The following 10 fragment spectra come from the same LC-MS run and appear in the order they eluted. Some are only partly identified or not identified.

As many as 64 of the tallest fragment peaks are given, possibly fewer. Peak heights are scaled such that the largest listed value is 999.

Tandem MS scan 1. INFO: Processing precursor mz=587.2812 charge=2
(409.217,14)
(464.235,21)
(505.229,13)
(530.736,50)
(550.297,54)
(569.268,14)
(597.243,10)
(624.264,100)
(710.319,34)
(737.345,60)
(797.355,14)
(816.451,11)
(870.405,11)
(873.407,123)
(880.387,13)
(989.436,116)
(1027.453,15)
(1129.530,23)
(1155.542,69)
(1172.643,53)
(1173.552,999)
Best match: LADHIC[Carbamidomethyl]STEK - confident
Matched intensity: 82%; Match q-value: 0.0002; Cleavage: one end was not made by the enzyme
Peak annotations:
(409.217,14) "?"
(464.235,21) "y4"
(505.229,13) "b9-H2O^2"
(530.736,50) "y9^2"
(550.297,54) "b5"
(569.268,14) "?"
(597.243,10) "?"
(624.264,100) "y5"
(710.319,34) "b6"
(737.345,60) "y6"
(797.355,14) "b7"
(816.451,11) "?"
(870.405,11) "?"
(873.407,123) "?"
(880.387,13) "b8-H2O"
(989.436,116) "y8"
(1027.453,15) "b9"
(1129.530,23) "?"
(1155.542,69) "?"
(1172.643,53) "?"
(1173.552,999) "prec"

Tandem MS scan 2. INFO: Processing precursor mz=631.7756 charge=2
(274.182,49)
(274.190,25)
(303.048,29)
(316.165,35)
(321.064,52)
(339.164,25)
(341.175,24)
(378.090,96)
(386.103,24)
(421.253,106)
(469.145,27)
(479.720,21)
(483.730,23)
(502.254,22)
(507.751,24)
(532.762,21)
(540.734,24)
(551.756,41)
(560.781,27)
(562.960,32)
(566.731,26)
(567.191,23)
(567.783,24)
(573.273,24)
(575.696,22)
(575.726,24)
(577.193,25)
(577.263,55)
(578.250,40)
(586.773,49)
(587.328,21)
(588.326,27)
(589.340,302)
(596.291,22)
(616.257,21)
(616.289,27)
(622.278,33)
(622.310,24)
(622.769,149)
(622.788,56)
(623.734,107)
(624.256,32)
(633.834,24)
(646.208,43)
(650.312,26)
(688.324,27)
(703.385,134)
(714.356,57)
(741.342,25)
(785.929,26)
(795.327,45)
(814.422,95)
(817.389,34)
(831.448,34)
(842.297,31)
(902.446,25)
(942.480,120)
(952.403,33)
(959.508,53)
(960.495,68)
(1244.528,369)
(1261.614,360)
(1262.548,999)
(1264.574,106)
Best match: C[Carbamidomethyl]C[Carbamidomethyl]GAQ[Ammonia-loss]NPAFVR - tentative
Peak annotations:
(274.182,49) "?"
(274.190,25) "y2"
(303.048,29) "?"
(316.165,35) "int(PAF)"
(321.064,52) "b2"
(339.164,25) "?"
(341.175,24) "?"
(378.090,96) "b3"
(386.103,24) "?"
(421.253,106) "y3"
(469.145,27) "?"
(479.720,21) "?"
(483.730,23) "?"
(502.254,22) "?"
(507.751,24) "?"
(532.762,21) "?"
(540.734,24) "?"
(551.756,41) "y10^2"
(560.781,27) "?"
(562.960,32) "?"
(566.731,26) "?"
(567.191,23) "?"
(567.783,24) "?"
(573.273,24) "?"
(575.696,22) "?"
(575.726,24) "?"
(577.193,25) "?"
(577.263,55) "?"
(578.250,40) "?"
(586.773,49) "?"
(587.328,21) "?"
(588.326,27) "?"
(589.340,302) "y5"
(596.291,22) "?"
(616.257,21) "?"
(616.289,27) "?"
(622.278,33) "?"
(622.310,24) "?"
(622.769,149) "prec-H2O^2"
(622.788,56) "?"
(623.734,107) "?"
(624.256,32) "?"
(633.834,24) "?"
(646.208,43) "?"
(650.312,26) "?"
(688.324,27) "?"
(703.385,134) "y6"
(714.356,57) "?"
(741.342,25) "?"
(785.929,26) "?"
(795.327,45) "?"
(814.422,95) "y7"
(817.389,34) "?"
(831.448,34) "?"
(842.297,31) "b8"
(902.446,25) "?"
(942.480,120) "y9"
(952.403,33) "?"
(959.508,53) "?"
(960.495,68) "?"
(1244.528,369) "?"
(1261.614,360) "?"
(1262.548,999) "?"
(1264.574,106) "?"

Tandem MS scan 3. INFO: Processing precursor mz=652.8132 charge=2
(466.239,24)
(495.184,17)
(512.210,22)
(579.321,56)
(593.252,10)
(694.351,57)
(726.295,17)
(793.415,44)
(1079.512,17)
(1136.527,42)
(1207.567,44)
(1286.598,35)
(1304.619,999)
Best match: PAGGNDVDLYQR - confident
Matched intensity: 97%; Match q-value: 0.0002; Cleavage: one end was not made by the enzyme
Peak annotations:
(466.239,24) "y3"
(495.184,17) "b6-NH3"
(512.210,22) "b6"
(579.321,56) "y4"
(593.252,10) "?"
(694.351,57) "y5"
(726.295,17) "b8"
(793.415,44) "y6"
(1079.512,17) "y9"
(1136.527,42) "y10"
(1207.567,44) "y11"
(1286.598,35) "?"
(1304.619,999) "prec"

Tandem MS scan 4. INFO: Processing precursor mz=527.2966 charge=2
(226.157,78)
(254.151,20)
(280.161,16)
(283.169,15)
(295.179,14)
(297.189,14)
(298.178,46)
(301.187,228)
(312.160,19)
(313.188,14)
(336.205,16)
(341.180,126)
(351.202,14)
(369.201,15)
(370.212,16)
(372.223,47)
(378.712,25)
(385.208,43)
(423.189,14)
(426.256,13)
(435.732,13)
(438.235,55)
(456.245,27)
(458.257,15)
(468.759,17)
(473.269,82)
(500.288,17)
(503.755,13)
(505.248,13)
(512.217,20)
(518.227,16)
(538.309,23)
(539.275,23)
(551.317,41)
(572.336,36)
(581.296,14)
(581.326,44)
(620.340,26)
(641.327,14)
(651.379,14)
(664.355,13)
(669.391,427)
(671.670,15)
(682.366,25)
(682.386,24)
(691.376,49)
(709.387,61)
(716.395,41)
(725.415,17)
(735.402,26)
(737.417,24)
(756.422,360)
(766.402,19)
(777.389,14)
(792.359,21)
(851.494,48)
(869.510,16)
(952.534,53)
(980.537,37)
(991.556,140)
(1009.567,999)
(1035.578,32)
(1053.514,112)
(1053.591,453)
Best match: TT[Dehydrated]ISPVTAPGK - leaning or T[Dehydrated]TISPVTAPGK - doubtful
Peak annotations under the best match:
(226.157,78) "?"
(254.151,20) "?"
(280.161,16) "b3-H2O"
(283.169,15) "?"
(295.179,14) "?"
(297.189,14) "?"
(298.178,46) "b3"
(301.187,228) "y3"
(312.160,19) "?"
(313.188,14) "?"
(336.205,16) "?"
(341.180,126) "?"
(351.202,14) "?"
(369.201,15) "?"
(370.212,16) "?"
(372.223,47) "y4"
(378.712,25) "y8^2"
(385.208,43) "b4"
(423.189,14) "?"
(426.256,13) "y9-H2O^2"
(435.732,13) "?"
(438.235,55) "?"
(456.245,27) "y5-NH3"
(458.257,15) "?"
(468.759,17) "?"
(473.269,82) "y5"
(500.288,17) "?"
(503.755,13) "?"
(505.248,13) "?"
(512.217,20) "?"
(518.227,16) "?"
(538.309,23) "?"
(539.275,23) "?"
(551.317,41) "?"
(572.336,36) "y6"
(581.296,14) "?"
(581.326,44) "b6"
(620.340,26) "?"
(641.327,14) "?"
(651.379,14) "y7-H2O"
(664.355,13) "b7-H2O"
(669.391,427) "y7"
(671.670,15) "?"
(682.366,25) "?"
(682.386,24) "b7"
(691.376,49) "?"
(709.387,61) "?"
(716.395,41) "?"
(725.415,17) "?"
(735.402,26) "b8-H2O"
(737.417,24) "?"
(756.422,360) "y8"
(766.402,19) "?"
(777.389,14) "?"
(792.359,21) "?"
(851.494,48) "y9-H2O"
(869.510,16) "y9"
(952.534,53) "y10"
(980.537,37) "?"
(991.556,140) "?"
(1009.567,999) "?"
(1035.578,32) "?"
(1053.514,112) "?"
(1053.591,453) "prec"

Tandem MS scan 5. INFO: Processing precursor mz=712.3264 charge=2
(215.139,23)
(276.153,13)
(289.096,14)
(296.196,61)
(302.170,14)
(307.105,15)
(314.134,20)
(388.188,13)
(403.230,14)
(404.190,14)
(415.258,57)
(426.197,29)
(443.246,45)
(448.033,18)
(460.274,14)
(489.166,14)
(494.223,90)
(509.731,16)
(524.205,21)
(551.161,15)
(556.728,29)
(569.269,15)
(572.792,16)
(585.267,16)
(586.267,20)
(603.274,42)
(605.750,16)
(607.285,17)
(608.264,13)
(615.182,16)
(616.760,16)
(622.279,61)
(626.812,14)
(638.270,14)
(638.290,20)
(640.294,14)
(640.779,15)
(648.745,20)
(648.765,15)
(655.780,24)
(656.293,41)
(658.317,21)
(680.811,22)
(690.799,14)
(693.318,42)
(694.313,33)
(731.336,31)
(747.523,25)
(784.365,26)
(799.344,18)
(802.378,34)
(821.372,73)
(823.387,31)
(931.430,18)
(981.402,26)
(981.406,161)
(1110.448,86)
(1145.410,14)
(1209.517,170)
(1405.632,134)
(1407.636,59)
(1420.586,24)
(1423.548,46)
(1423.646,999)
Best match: LTVEC[Carbamidomethyl]QAQW[Dioxidation]EK - fairly confident
Matched intensity: 65%; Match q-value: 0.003
Peak annotations:
(215.139,23) "b2"
(276.153,13) "y2"
(289.096,14) "?"
(296.196,61) "b3-H2O"
(302.170,14) "?"
(307.105,15) "?"
(314.134,20) "?"
(388.188,13) "?"
(403.230,14) "?"
(404.190,14) "?"
(415.258,57) "?"
(426.197,29) "?"
(443.246,45) "b4"
(448.033,18) "?"
(460.274,14) "?"
(489.166,14) "?"
(494.223,90) "y3"
(509.731,16) "?"
(524.205,21) "?"
(551.161,15) "?"
(556.728,29) "?"
(569.269,15) "?"
(572.792,16) "?"
(585.267,16) "b5-H2O"
(586.267,20) "?"
(603.274,42) "b5"
(605.750,16) "?"
(607.285,17) "?"
(608.264,13) "?"
(615.182,16) "?"
(616.760,16) "?"
(622.279,61) "y4"
(626.812,14) "?"
(638.270,14) "?"
(638.290,20) "?"
(640.294,14) "?"
(640.779,15) "?"
(648.745,20) "?"
(648.765,15) "?"
(655.780,24) "y10^2"
(656.293,41) "?"
(658.317,21) "?"
(680.811,22) "?"
(690.799,14) "?"
(693.318,42) "y5"
(694.313,33) "?"
(731.336,31) "b6"
(747.523,25) "?"
(784.365,26) "b7-H2O"
(799.344,18) "?"
(802.378,34) "b7"
(821.372,73) "y6"
(823.387,31) "?"
(931.430,18) "?"
(981.402,26) "?"
(981.406,161) "y7"
(1110.448,86) "y8"
(1145.410,14) "?"
(1209.517,170) "y9"
(1405.632,134) "?"
(1407.636,59) "?"
(1420.586,24) "?"
(1423.548,46) "?"
(1423.646,999) "prec"

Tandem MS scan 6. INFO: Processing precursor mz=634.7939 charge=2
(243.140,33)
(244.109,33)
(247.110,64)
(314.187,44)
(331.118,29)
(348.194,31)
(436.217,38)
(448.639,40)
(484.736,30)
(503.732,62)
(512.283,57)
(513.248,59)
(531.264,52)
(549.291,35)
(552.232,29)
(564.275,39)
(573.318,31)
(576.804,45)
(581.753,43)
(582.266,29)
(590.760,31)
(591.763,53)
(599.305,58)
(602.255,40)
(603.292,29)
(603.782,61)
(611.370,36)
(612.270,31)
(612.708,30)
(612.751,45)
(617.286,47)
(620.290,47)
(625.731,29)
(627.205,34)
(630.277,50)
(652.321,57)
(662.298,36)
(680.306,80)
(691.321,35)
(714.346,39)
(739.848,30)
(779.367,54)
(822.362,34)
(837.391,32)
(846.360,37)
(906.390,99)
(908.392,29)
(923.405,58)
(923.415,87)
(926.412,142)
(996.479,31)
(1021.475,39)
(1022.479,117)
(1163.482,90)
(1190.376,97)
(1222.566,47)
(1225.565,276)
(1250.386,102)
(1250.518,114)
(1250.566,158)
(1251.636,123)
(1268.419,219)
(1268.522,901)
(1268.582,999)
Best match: WGVGGGGQSHVPM - tentative
Peak annotations:
(243.140,33) "?"
(244.109,33) "b2"
(247.110,64) "y2"
(314.187,44) "?"
(331.118,29) "?"
(348.194,31) "?"
(436.217,38) "?"
(448.639,40) "?"
(484.736,30) "?"
(503.732,62) "?"
(512.283,57) "?"
(513.248,59) "y11^2"
(531.264,52) "?"
(549.291,35) "?"
(552.232,29) "?"
(564.275,39) "?"
(573.318,31) "?"
(576.804,45) "?"
(581.753,43) "?"
(582.266,29) "?"
(590.760,31) "?"
(591.763,53) "?"
(599.305,58) "?"
(602.255,40) "?"
(603.292,29) "?"
(603.782,61) "?"
(611.370,36) "?"
(612.270,31) "?"
(612.708,30) "?"
(612.751,45) "?"
(617.286,47) "?"
(620.290,47) "?"
(625.731,29) "?"
(627.205,34) "?"
(630.277,50) "?"
(652.321,57) "?"
(662.298,36) "?"
(680.306,80) "y6-H2O"
(691.321,35) "?"
(714.346,39) "?"
(739.848,30) "?"
(779.367,54) "?"
(822.362,34) "?"
(837.391,32) "?"
(846.360,37) "?"
(906.390,99) "b10-NH3"
(908.392,29) "y10-H2O"
(923.405,58) "?"
(923.415,87) "b10"
(926.412,142) "y10"
(996.479,31) "?"
(1021.475,39) "?"
(1022.479,117) "b11"
(1163.482,90) "?"
(1190.376,97) "?"
(1222.566,47) "?"
(1225.565,276) "?"
(1250.386,102) "?"
(1250.518,114) "?"
(1250.566,158) "?"
(1251.636,123) "?"
(1268.419,219) "?"
(1268.522,901) "?"
(1268.582,999) "prec"

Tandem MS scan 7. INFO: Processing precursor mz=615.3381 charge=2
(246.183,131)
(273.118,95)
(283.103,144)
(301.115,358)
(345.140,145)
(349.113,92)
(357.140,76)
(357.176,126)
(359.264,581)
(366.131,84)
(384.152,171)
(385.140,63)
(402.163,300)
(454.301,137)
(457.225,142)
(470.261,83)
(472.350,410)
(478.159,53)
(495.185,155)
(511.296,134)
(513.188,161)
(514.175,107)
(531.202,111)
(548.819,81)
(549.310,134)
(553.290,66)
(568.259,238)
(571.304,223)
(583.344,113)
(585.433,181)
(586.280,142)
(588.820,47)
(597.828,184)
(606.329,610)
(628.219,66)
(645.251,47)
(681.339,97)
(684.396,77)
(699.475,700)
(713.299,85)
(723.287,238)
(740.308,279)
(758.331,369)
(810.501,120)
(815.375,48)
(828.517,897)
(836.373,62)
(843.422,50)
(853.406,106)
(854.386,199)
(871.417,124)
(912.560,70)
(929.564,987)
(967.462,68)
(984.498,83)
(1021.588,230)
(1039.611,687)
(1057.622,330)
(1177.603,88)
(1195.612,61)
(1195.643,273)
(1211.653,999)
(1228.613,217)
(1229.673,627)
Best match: N[Deamidated]GQTENLIIVK - confident
Matched intensity: 68%; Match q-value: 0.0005
Peak annotations:
(246.183,131) "y2"
(273.118,95) "a3"
(283.103,144) "b3-H2O"
(301.115,358) "b3"
(345.140,145) "int(TEN)"
(349.113,92) "?"
(357.140,76) "?"
(357.176,126) "int(ENL)"
(359.264,581) "y3"
(366.131,84) "?"
(384.152,171) "b4-H2O"
(385.140,63) "b4-NH3"
(402.163,300) "b4"
(454.301,137) "int(NLII)"
(457.225,142) "?"
(470.261,83) "int(ENLI)"
(472.350,410) "y4"
(478.159,53) "?"
(495.185,155) "?"
(511.296,134) "?"
(513.188,161) "b5-H2O"
(514.175,107) "b5-NH3"
(531.202,111) "b5"
(548.819,81) "y10-H2O^2"
(549.310,134) "y10-NH3^2"
(553.290,66) "?"
(568.259,238) "?"
(571.304,223) "?"
(583.344,113) "?"
(585.433,181) "y5"
(586.280,142) "?"
(588.820,47) "?"
(597.828,184) "?"
(606.329,610) "prec-H2O^2"
(628.219,66) "b6-NH3"
(645.251,47) "b6"
(681.339,97) "?"
(684.396,77) "?"
(699.475,700) "y6"
(713.299,85) "?"
(723.287,238) "?"
(740.308,279) "?"
(758.331,369) "b7"
(810.501,120) "y7-H2O"
(815.375,48) "?"
(828.517,897) "y7"
(836.373,62) "?"
(843.422,50) "a8"
(853.406,106) "b8-H2O"
(854.386,199) "b8-NH3"
(871.417,124) "b8"
(912.560,70) "?"
(929.564,987) "y8"
(967.462,68) "b9-NH3"
(984.498,83) "b9"
(1021.588,230) "?"
(1039.611,687) "y9-H2O"
(1057.622,330) "y9"
(1177.603,88) "?"
(1195.612,61) "?"
(1195.643,273) "?"
(1211.653,999) "?"
(1228.613,217) "?"
(1229.673,627) "prec"

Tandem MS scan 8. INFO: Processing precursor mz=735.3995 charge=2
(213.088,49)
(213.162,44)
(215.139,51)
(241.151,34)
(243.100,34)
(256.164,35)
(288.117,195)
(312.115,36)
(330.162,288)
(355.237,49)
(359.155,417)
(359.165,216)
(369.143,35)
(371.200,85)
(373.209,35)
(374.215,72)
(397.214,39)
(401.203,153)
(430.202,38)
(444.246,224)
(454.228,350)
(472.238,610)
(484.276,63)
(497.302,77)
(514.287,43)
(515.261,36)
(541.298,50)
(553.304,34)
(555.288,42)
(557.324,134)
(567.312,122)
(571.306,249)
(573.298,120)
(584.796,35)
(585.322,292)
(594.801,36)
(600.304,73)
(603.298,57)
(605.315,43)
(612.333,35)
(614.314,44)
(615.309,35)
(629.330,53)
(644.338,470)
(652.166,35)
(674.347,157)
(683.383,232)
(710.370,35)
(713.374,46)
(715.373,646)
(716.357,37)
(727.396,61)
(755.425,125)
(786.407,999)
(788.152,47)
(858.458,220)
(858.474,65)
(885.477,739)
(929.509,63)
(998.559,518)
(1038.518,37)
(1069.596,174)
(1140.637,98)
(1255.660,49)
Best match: ITDAAIVAAATLS[Dehydrated]DR - tentative or ITDAAIVAAATLSD[Dehydrated]R - doubtful
Peak annotations under the best match:
(213.088,49) "?"
(213.162,44) "?"
(215.139,51) "b2"
(241.151,34) "?"
(243.100,34) "?"
(256.164,35) "int(AAI)"
(288.117,195) "int(TDA)"
(312.115,36) "?"
(330.162,288) "b3"
(355.237,49) "?"
(359.155,417) "int(TDAA)"
(359.165,216) "y3"
(369.143,35) "?"
(371.200,85) "?"
(373.209,35) "a4"
(374.215,72) "?"
(397.214,39) "?"
(401.203,153) "b4"
(430.202,38) "?"
(444.246,224) "a5"
(454.228,350) "b5-H2O"
(472.238,610) "b5"
(484.276,63) "?"
(497.302,77) "?"
(514.287,43) "?"
(515.261,36) "?"
(541.298,50) "?"
(553.304,34) "?"
(555.288,42) "y5-H2O"
(557.324,134) "a6"
(567.312,122) "b6-H2O"
(571.306,249) "?"
(573.298,120) "y5"
(584.796,35) "?"
(585.322,292) "b6"
(594.801,36) "?"
(600.304,73) "?"
(603.298,57) "?"
(605.315,43) "?"
(612.333,35) "?"
(614.314,44) "?"
(615.309,35) "?"
(629.330,53) "?"
(644.338,470) "y6"
(652.166,35) "?"
(674.347,157) "?"
(683.383,232) "?"
(710.370,35) "?"
(713.374,46) "?"
(715.373,646) "y7"
(716.357,37) "?"
(727.396,61) "?"
(755.425,125) "b8"
(786.407,999) "y8"
(788.152,47) "?"
(858.458,220) "?"
(858.474,65) "?"
(885.477,739) "y9"
(929.509,63) "?"
(998.559,518) "b11"
(1038.518,37) "?"
(1069.596,174) "y11"
(1140.637,98) "y12"
(1255.660,49) "y13"

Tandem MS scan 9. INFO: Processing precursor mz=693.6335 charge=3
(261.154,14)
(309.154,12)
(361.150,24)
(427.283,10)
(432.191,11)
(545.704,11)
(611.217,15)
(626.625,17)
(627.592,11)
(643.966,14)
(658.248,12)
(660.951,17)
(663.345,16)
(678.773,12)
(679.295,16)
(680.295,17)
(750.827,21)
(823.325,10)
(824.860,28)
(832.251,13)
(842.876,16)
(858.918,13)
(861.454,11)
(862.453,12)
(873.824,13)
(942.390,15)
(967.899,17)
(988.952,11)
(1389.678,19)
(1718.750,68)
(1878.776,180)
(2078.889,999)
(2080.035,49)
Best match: TVC[Carbamidomethyl]AFGEAASWPTQAMVSK plus a calcium ion in place of two protons (+37.947 Da), site not determined - tentative
Peak annotations:
(261.154,14) "?"
(309.154,12) "?"
(361.150,24) "b3"
(427.283,10) "?"
(432.191,11) "b4"
(545.704,11) "?"
(611.217,15) "?"
(626.625,17) "?"
(627.592,11) "?"
(643.966,14) "?"
(658.248,12) "?"
(660.951,17) "?"
(663.345,16) "y6"
(678.773,12) "?"
(679.295,16) "?"
(680.295,17) "?"
(750.827,21) "y14^2"
(823.325,10) "?"
(824.860,28) "?"
(832.251,13) "?"
(842.876,16) "?"
(858.918,13) "?"
(861.454,11) "y8"
(862.453,12) "?"
(873.824,13) "?"
(942.390,15) "?"
(967.899,17) "?"
(988.952,11) "?"
(1389.678,19) "?"
(1718.750,68) "y16"
(1878.776,180) "y17"
(2078.889,999) "prec"
(2080.035,49) "?"

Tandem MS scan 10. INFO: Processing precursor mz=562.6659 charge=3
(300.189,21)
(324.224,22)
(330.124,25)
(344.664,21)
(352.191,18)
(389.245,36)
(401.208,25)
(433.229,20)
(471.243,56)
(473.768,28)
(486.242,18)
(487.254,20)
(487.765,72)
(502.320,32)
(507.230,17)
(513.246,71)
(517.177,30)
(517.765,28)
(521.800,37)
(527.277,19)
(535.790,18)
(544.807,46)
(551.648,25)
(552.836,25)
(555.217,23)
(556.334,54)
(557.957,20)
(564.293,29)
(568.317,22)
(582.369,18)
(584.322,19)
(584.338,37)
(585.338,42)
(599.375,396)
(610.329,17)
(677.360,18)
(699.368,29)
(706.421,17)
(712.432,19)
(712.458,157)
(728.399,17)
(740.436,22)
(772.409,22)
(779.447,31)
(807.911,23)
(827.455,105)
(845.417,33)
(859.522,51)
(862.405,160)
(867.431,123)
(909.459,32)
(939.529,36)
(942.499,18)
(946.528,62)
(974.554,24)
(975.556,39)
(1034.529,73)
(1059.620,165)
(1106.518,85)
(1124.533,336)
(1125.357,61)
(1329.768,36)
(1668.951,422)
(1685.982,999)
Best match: KIN[Deamidated]NLKDFLPLLEK - leaning or KINN[Deamidated]LKDFLPLLEK - doubtful
Peak annotations under the best match:
(300.189,21) "y5^2"
(324.224,22) "int(LPL)"
(330.124,25) "?"
(344.664,21) "?"
(352.191,18) "?"
(389.245,36) "y3"
(401.208,25) "?"
(433.229,20) "?"
(471.243,56) "?"
(473.768,28) "?"
(486.242,18) "?"
(487.254,20) "?"
(487.765,72) "b8^2"
(502.320,32) "y4"
(507.230,17) "?"
(513.246,71) "?"
(517.177,30) "?"
(517.765,28) "?"
(521.800,37) "?"
(527.277,19) "?"
(535.790,18) "b9-NH3^2"
(544.807,46) "?"
(551.648,25) "?"
(552.836,25) "?"
(555.217,23) "?"
(556.334,54) "?"
(557.957,20) "?"
(564.293,29) "?"
(568.317,22) "?"
(582.369,18) "?"
(584.322,19) "b10-NH3^2"
(584.338,37) "b5"
(585.338,42) "?"
(599.375,396) "y5"
(610.329,17) "?"
(677.360,18) "?"
(699.368,29) "?"
(706.421,17) "?"
(712.432,19) "b6"
(712.458,157) "y6"
(728.399,17) "?"
(740.436,22) "?"
(772.409,22) "?"
(779.447,31) "y13^2"
(807.911,23) "?"
(827.455,105) "b7"
(845.417,33) "?"
(859.522,51) "y7"
(862.405,160) "?"
(867.431,123) "?"
(909.459,32) "?"
(939.529,36) "?"
(942.499,18) "?"
(946.528,62) "?"
(974.554,24) "y8"
(975.556,39) "?"
(1034.529,73) "?"
(1059.620,165) "?"
(1106.518,85) "?"
(1124.533,336) "?"
(1125.357,61) "?"
(1329.768,36) "y11"
(1668.951,422) "?"
(1685.982,999) "prec"

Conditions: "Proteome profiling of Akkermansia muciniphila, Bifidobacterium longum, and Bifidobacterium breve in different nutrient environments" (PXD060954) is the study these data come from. The sample was obtained from Akkermansia muciniphila ATCC BAA-835. Sample details: strain: ATCC BAA-835; treatment: monoculture; medium: BHI base medium; material: cell pellet; time: 24 h. Enzyme used for proteolysis: trypsin. Instrument for these spectra: timsTOF Pro.